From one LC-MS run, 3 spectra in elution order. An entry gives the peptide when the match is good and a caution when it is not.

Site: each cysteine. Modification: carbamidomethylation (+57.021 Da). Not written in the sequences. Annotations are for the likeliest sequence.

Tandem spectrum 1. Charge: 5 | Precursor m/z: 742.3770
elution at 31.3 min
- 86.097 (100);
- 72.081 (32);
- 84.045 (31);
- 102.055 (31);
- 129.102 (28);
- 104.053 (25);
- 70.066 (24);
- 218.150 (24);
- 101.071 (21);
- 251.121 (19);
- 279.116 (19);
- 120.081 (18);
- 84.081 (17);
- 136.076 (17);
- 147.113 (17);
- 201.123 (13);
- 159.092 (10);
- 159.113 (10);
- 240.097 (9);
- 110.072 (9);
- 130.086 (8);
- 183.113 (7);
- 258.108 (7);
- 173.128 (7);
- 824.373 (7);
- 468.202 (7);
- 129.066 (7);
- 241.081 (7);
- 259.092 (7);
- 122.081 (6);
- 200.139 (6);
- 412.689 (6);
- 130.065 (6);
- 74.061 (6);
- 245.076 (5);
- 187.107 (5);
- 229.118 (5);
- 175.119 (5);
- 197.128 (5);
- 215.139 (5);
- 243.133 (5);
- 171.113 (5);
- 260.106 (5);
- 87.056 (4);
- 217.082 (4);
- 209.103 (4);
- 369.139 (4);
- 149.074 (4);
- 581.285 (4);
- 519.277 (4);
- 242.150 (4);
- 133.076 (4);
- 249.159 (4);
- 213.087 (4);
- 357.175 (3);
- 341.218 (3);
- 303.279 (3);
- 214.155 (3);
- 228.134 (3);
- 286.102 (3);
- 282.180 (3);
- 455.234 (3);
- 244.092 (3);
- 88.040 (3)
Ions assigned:
| m/z | ion |
|---|---|
| 72.081 | Imm-V |
| 74.061 | y1++ |
| 84.045 | Imm-E-H2O |
| 84.081 | Imm-K-NH3 |
| 86.097 | Imm-L/I |
| 88.040 | Imm-D |
| 101.071 | Imm-Q |
| 102.055 | Imm-E |
| 104.053 | Imm-M |
| 110.072 | Imm-H |
| 129.102 | y1-H2O |
| 130.086 | y1-NH3 |
| 147.113 | y1 |
| 200.139 | y2-H2O |
| 201.123 | y2-NH3 |
| 218.150 | y2 |
| 240.097 | internal EGA-H2O |
| 258.108 | internal EGA |
| 260.106 | b2 |
| 357.175 | internal IQD |
| 412.689 | b7++ |
| 468.202 | b4 |
| 519.277 | y5 |
| 581.285 | b5 |
| 824.373 | b7 |
Sequence: MQAHIQDLEEQLDEEEGARQKLQLEKVTAEAK
Match confidence: 60%
Neutral mass: 3706.849 Da

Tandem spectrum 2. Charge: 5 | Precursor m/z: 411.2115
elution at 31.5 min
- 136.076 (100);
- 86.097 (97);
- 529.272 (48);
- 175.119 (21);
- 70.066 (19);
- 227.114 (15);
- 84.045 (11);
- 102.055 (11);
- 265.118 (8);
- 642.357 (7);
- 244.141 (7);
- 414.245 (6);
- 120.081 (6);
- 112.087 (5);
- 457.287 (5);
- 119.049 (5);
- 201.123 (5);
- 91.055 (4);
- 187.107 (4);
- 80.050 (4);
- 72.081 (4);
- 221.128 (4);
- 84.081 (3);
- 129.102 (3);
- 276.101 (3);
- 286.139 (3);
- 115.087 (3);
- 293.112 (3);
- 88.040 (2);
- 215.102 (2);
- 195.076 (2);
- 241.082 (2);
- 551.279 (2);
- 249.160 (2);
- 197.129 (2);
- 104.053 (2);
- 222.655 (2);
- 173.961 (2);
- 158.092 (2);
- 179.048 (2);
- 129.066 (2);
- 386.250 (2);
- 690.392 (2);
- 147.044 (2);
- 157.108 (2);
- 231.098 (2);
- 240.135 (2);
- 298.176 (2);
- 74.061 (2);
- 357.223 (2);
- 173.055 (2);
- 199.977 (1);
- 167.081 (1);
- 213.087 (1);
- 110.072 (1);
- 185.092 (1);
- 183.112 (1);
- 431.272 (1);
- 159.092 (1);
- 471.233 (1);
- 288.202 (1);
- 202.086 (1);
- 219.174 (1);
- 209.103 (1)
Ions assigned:
| m/z | ion |
|---|---|
| 84.045 | Imm-E-H2O |
| 86.097 | Imm-L/I |
| 88.040 | Imm-D |
| 102.055 | Imm-E |
| 104.053 | Imm-M |
| 112.087 | Imm-R-NH3 |
| 136.076 | Imm-Y |
| 157.108 | y1-H2O |
| 158.092 | y1-NH3 |
| 173.055 | internal GD |
| 175.119 | y1 |
| 222.655 | y3++ |
| 227.114 | b2-NH3 |
| 244.141 | b2 |
| 265.118 | internal YE-CO |
| 286.139 | internal LGD |
| 293.112 | internal YE |
| 357.223 | b3 |
| 386.250 | a4 |
| 414.245 | b4 |
| 529.272 | b5 |
| 551.279 | y8-NH3++ |
| 642.357 | b6 |
Sequence: SRLGDLYEEEMRELRR
Match confidence: 90%
Mods: none | Matched intensity: 76% | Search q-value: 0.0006 | Protein match: Vimentin (Vim, P20152) | Neutral mass: 2051.021 Da

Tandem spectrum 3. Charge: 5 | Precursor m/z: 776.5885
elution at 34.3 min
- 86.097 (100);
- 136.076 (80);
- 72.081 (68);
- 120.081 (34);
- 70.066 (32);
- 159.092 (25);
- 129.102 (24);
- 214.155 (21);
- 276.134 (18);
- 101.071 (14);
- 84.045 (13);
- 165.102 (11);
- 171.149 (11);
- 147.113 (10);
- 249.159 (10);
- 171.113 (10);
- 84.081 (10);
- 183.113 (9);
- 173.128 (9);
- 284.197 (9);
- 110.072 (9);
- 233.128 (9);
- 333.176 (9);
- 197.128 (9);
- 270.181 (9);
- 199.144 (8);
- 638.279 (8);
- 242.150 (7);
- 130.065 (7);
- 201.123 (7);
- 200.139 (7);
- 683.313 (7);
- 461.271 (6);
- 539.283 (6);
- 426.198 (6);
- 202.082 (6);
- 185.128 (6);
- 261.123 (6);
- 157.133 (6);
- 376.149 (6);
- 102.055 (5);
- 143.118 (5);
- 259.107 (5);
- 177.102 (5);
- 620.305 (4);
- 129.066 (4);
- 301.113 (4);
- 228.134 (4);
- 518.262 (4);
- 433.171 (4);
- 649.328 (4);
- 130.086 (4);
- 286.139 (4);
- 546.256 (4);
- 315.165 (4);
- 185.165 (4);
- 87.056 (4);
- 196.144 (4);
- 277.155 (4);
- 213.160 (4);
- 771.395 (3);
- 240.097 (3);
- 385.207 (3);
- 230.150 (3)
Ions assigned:
| m/z | ion |
|---|---|
| 70.066 | Imm-P |
| 72.081 | Imm-V |
| 84.045 | Imm-E-H2O |
| 84.081 | Imm-K-NH3 |
| 86.097 | Imm-L/I |
| 101.071 | Imm-Q |
| 102.055 | Imm-E |
| 110.072 | Imm-H |
| 120.081 | Imm-F |
| 129.102 | y1-H2O |
| 130.086 | y1-NH3 |
| 136.076 | Imm-Y |
| 143.118 | internal VA-CO |
| 147.113 | y1 |
| 157.133 | internal AL-CO |
| 171.113 | internal VA |
| 171.149 | internal VV-CO |
| 173.128 | internal LS-CO |
| 183.113 | internal LS-H2O |
| 185.128 | internal AL |
| 185.165 | internal IV-CO |
| 197.128 | y5+++ |
| 199.144 | internal VV |
| 201.123 | internal LS |
| 213.160 | internal IV |
| 230.150 | internal TK |
| 233.128 | internal YP-CO |
| 249.159 | internal LY-CO |
| 259.107 | b2-NH3 |
| 261.123 | internal YP |
| 270.181 | internal VVA |
| 276.134 | b2 |
| 277.155 | internal LY |
| 284.197 | internal VAL |
| 286.139 | internal GDI |
| 301.113 | internal QGD |
| 315.165 | y3-H2O |
| 333.176 | y3 |
| 376.149 | internal PYD |
| 385.207 | internal GDIV |
| 433.171 | internal PYDG |
| 461.271 | y4 |
| 546.256 | internal PYDGI |
| 620.305 | b5 |
| 638.279 | b11++ |
| 649.328 | y17+++ |
| 683.313 | internal PYDGIH |
Sequence: FQTKDPEEQGDIVVALYPYDGIHPDDLSFKKGEK
Match confidence: 60%
Neutral mass: 3877.906 Da

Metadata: The sample was sourced from Mus musculus. Enzymatic digestion was performed using trypsin. Spectrometer: Q Exactive HF.